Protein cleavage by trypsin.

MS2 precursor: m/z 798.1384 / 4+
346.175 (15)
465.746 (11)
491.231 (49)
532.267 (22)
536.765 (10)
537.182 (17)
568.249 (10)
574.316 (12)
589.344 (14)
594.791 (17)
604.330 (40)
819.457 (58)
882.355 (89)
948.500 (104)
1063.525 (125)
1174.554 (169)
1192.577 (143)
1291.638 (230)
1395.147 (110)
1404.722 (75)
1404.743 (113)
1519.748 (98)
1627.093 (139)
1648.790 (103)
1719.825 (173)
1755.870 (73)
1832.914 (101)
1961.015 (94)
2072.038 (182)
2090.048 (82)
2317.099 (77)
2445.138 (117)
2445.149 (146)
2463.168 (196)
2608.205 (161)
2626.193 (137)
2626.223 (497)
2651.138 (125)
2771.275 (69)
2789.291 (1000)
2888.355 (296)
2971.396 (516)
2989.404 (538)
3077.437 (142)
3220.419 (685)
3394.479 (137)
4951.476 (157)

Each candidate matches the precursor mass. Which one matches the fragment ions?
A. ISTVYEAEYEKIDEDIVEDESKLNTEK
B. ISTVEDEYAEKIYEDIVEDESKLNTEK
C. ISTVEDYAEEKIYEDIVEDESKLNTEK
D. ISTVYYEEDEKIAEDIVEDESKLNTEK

D fits best.

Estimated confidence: confident, 99%
Identified fragments: 604.330 (y5), 819.457 (y7), 948.500 (y8), 1063.525 (y9), 532.267 (y9++), 1192.577 (y10), 1291.638 (y11), 1404.722 (y12), 1519.748 (y13), 1648.790 (y14), 1719.825 (y15), 1832.914 (y16), 1961.015 (y17), 2090.048 (y18), 2463.168 (y21), 2626.223 (y22), 2789.291 (y23), 1395.147 (y23++), 2888.355 (y24), 2989.404 (y25), 465.746 (y8-H2O++), 1174.554 (y10-H2O), 2072.038 (y18-H2O), 2317.099 (y20-NH3), 2445.149 (y21-H2O), 2608.205 (y22-H2O), 2771.275 (y23-H2O), 2971.396 (y25-H2O), 537.182 (internal YEED)